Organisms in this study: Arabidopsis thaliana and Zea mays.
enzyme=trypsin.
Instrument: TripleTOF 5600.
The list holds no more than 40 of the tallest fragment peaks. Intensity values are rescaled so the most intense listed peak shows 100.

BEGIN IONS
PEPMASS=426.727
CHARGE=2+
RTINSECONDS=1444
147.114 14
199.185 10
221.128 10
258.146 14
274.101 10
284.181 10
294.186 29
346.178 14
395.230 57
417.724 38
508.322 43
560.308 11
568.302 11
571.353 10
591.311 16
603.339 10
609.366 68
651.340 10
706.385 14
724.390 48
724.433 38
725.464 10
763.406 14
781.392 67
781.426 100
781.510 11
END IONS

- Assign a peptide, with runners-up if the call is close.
  AGDTITFK
Estimated probability: 0.99
Close rivals: none

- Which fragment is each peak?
  147.114 y1, 294.186 y2, 395.230 y3, 508.322 y4, 609.366 y5, 724.390 y6, 781.392 y7, 706.385 y6-H2O, 763.406 y7-H2O, 417.724 precursor-H2O++, 274.101 int. GDT

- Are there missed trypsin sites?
  No missed cleavages.